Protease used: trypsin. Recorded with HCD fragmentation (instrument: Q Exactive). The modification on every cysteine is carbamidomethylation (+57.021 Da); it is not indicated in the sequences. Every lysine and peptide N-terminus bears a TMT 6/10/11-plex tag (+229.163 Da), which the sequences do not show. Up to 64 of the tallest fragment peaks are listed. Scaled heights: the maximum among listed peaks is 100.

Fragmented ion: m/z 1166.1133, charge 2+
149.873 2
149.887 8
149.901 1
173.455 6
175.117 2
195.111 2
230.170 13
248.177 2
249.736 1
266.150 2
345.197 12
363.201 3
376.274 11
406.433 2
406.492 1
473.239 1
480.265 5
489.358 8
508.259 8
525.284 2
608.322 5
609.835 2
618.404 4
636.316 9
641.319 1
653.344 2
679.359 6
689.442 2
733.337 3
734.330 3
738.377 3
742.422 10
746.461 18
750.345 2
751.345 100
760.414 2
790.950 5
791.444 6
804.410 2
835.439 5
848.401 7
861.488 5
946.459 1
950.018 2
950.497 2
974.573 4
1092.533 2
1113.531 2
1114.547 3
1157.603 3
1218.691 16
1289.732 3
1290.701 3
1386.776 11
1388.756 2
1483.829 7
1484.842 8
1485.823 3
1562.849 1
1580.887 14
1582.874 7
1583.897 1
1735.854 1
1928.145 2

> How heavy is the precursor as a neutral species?
A neutral mass of 2330.212 Da follows from (m/z − 1.00728) × 2.

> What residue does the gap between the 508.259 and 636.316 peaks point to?
The spacing of 128.057 matches glutamine (Q), whose residue mass is 128.059.

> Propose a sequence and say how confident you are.
DYQDPPPAPFIDGAELK
How sure: very high, 99%
Also possible: none close

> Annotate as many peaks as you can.
internal PP = 195.111, cleaved tag = 230.170, internal PPA = 266.150, b1 = 345.197, internal PPPA = 363.201, y1 = 376.274, internal PFID = 473.239, a2 = 480.265, y2 = 489.358, b2 = 508.259, a3 = 608.322, y3 = 618.404, b3 = 636.316, y4 = 689.442, b4-H2O = 733.337, b4-NH3 = 734.330, y12++ = 742.422, y5 = 746.461, b4 = 751.345, y13++ = 790.950, b5 = 848.401, y6 = 861.488, y7 = 974.573, b8 = 1113.531, prec-NH3++ = 1157.603, y9 = 1218.691, y10 = 1289.732, y11 = 1386.776, y12 = 1483.829, y12 iso1 = 1484.842, y13 = 1580.887

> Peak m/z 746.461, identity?
Ion: y5. m/z: 746.461. Corresponds to the last 5 residues (GAELK), charge 1+.

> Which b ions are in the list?
b1, b2, b3, b4, b5 and b8.